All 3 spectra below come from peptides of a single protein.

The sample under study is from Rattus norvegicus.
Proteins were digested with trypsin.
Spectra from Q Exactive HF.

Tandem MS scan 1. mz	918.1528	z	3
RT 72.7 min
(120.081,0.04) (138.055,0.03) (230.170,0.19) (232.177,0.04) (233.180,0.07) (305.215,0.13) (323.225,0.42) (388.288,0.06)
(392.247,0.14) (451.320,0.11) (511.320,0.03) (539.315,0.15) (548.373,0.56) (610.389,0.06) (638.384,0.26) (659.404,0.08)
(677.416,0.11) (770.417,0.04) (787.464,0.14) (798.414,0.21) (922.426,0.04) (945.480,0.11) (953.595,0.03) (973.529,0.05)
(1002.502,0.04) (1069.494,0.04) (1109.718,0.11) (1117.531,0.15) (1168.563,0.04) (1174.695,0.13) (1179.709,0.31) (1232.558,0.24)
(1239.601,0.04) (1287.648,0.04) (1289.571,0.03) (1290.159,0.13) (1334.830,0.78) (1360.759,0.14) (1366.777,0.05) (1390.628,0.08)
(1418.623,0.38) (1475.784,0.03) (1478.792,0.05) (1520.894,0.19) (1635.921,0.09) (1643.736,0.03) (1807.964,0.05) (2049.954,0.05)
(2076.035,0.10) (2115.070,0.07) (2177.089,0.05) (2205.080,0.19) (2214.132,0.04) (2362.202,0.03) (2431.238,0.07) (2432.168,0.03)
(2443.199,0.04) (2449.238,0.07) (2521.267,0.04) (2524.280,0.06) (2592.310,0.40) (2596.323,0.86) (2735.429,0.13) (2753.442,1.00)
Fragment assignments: 120.081 F immonium, 305.215 whole tag, 392.247 b1+, 451.320 y1+, 511.320 a2+, 539.315 b2+, 548.373 y2+, 610.389 a3+, 638.384 b3+, 659.404 y3-H2O+, 677.416 y3+, 770.417 a4+, 787.464 EPQK(+304.21) internal, 798.414 b4+, 945.480 b5+, 1002.502 b6+, 1109.718 y4+, 1117.531 b7+, 1232.558 b8+, 1289.571 b9+, 1334.830 y6+, 1390.628 a10+, 1418.623 b10+, 1520.894 y8+, 1635.921 y9+, 1643.736 b12+, 1807.964 y11+, 2076.035 b13+, 2115.070 y13+, 2177.089 a14+, 2205.080 b14+, 2214.132 y14+
Top candidate: (+304.21)-SFVC(+57.02)FGDDGEPQK(+304.21)EPK(+304.21), almost certain, 99%

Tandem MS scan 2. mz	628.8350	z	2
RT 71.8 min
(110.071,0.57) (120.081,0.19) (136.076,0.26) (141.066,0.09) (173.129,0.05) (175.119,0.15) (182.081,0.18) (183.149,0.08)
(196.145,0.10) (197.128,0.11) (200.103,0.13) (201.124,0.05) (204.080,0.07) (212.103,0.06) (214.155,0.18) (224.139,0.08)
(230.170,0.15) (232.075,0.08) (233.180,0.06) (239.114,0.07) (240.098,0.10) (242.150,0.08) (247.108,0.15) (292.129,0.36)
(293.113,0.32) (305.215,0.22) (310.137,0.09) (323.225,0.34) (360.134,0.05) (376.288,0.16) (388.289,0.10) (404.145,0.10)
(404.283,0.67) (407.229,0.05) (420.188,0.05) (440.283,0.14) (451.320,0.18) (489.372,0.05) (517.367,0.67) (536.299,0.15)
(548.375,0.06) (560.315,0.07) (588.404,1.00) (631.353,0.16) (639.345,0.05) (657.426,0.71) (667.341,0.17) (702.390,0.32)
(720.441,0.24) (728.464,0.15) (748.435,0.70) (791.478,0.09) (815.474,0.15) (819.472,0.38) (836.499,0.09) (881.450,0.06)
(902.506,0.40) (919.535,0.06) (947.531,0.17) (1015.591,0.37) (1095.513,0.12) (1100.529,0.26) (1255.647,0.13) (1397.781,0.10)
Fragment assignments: 136.076 Y immonium, 182.081 y1+, 292.129 y2-H2O+, 293.113 y2-NH3+, 305.215 whole tag, 310.137 y2+, 360.134 C(+57.02)AQ internal, 376.288 a1+, 404.283 b1+, 420.188 y3-H2O+, 489.372 a2+, 517.367 b2+, 588.404 b3+, 720.441 a4+, 748.435 b4+, 791.478 a5+, 819.472 b5+, 919.535 a6+, 947.531 b6+
Top candidate: (+304.21)-VIAC(+57.02)AQQY, almost certain, 99%

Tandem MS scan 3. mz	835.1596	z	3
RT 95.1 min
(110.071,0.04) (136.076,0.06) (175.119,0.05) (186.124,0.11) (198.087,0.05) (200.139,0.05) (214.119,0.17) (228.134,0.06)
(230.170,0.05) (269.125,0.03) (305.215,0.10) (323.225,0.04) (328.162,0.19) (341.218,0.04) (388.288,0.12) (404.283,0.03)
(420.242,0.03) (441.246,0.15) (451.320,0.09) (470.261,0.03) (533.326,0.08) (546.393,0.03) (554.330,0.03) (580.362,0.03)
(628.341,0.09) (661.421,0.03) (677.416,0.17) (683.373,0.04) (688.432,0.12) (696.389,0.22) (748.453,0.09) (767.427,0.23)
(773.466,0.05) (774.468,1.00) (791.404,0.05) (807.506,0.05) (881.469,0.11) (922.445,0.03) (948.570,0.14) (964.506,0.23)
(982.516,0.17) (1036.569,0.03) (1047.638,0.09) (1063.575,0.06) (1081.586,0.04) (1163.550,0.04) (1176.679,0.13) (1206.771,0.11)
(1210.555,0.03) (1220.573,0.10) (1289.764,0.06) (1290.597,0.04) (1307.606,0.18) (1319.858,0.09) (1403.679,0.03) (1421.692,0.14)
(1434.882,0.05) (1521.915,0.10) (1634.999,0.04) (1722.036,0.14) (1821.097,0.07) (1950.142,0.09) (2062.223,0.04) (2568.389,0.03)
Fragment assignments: 186.124 a2+, 200.139 NL-CO internal, 214.119 b2+, 228.134 NL internal, 305.215 whole tag, 328.162 b3+, 341.218 NLI internal, 441.246 b4+, 451.320 y1+, 470.261 NLIE internal, 546.393 LK(+304.21) internal, 554.330 b5+, 580.362 y2+, 661.421 DLK(+304.21) internal, 677.416 y3+, 683.373 b6+, 748.453 SDLK(+304.21) internal, 774.468 y4+, 1206.771 y5+, 1319.858 y6+, 1434.882 y7+, 1521.915 y8+, 1634.999 y9+, 1722.036 y10+, 1821.097 y11+, 1950.142 y12+
Top candidate: NVNLIEVSLSDLK(+304.21)PPEK(+304.21), almost certain, 99%

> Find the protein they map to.
Calmodulin-regulated spectrin-associated protein 2 (Camsap2, D4AEC2).

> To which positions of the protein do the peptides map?
VIACAQQY (157-164), SFVCFGDDGEPQKEPK (1011-1026), NVNLIEVSLSDLKPPEK (1101-1117).

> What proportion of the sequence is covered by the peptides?
Coverage: 41 of 1470 residues, 3%.